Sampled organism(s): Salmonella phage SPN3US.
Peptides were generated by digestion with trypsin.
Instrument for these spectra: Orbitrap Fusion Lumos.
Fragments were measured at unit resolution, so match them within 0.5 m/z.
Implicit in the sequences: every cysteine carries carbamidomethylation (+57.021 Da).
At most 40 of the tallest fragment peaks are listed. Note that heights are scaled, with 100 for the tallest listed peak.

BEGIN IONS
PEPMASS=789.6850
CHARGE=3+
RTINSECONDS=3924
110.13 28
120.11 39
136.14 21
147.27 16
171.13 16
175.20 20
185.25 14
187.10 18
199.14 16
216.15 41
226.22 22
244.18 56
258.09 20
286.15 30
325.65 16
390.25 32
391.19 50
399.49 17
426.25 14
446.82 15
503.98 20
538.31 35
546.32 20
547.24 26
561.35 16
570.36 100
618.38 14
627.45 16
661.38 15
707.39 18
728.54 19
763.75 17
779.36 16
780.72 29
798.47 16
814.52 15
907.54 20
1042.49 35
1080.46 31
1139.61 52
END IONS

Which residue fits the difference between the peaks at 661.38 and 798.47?
The distance between the peaks is 137.09, which fits the residue mass of histidine (H), 137.06.

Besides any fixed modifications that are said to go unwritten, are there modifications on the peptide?
Negative.

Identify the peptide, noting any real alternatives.
NEFYDATLCNPPFHDSAAAAR (99%)

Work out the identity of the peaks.
110.13 imm H
120.11 imm F
136.14 imm Y
175.20 y1
216.15 a2
226.22 b2-18
244.18 b2
391.19 b3
546.32 y6
570.36 y11(2+)
618.38 y12-18(2+)
627.45 y12(2+)
661.38 y7
707.39 y13(2+)
763.75 y14(2+)
798.47 y8
814.52 y15(2+)
907.54 y17(2+)
1042.49 y10
1139.61 y11

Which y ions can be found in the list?
y1, y6, y7, y8, y10, y11, y12, y13, y14, y15 and y17.

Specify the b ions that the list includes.
b2 and b3.

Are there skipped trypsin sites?
No, none.

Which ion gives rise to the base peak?
Assignment for m/z 570.36: y11(2+), i.e. the last 11 residues (PPFHDSAAAAR), charge 2+.